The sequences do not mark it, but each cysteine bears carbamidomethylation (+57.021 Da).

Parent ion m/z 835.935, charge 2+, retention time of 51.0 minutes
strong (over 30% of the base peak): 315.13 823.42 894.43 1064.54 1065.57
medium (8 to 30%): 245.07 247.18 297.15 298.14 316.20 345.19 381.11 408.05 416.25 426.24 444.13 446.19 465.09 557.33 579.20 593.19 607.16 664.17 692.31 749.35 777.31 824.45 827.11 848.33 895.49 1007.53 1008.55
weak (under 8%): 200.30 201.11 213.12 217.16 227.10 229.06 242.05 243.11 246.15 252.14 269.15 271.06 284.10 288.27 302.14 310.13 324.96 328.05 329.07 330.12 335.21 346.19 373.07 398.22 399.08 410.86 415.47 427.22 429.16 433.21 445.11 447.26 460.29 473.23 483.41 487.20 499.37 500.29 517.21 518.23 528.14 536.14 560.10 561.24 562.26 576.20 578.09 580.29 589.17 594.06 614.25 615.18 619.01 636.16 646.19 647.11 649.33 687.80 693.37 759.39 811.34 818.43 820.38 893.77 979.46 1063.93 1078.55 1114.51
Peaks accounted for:
1064.54: y10
894.43: y8
823.42: y7
1065.57: y10 M+1
315.13: b3
1007.53: y9
895.49: y8 M+1
593.19: y5
692.31: y6
827.11: precursor-H2O 2+
444.13: b4
749.35: a7 or b14 2+
777.31: b7
607.16: b5
579.20: a5
345.19: y3
297.15: b3-H2O
446.19: y4
426.24: b4-H2O
824.45: y7 M+1
664.17: b6
848.33: b8
1008.55: y9 M+1
1078.55: b10
445.11: b4 M+1
429.16: y4-NH3
646.19: b6-H2O
594.06: y5 M+1
589.17: b5-H2O
759.39: b7-H2O
693.37: y6 M+1
979.46: b9
636.16: a6
820.38: a8
288.27: y2
Peptide candidates: {"KADEYGIAMVFTGIR": "99%"}
Molecular formula: C75H119N19O22S
Theoretical neutral mass: 1669.8498 Da
Backbone bonds with an ion: 11 of 14
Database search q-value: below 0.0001
From protein: Bifunctional purine biosynthesis protein PurH (purH, P12048)
Protein's organism: Bacillus subtilis
Observed mass: 1669.855 Da

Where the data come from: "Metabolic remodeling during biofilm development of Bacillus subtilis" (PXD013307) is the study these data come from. The material is from Bacillus subtilis subsp. subtilis NCIB 3610 = ATCC 6051 = DSM 10. Recorded for this sample: strain: NCIB 3610; material: pellicle biofilm cells; time: 32 h. enzyme=trypsin. The spectra were recorded with HCD fragmentation. Low-resolution MS/MS; allow 0.5 m/z on fragment masses.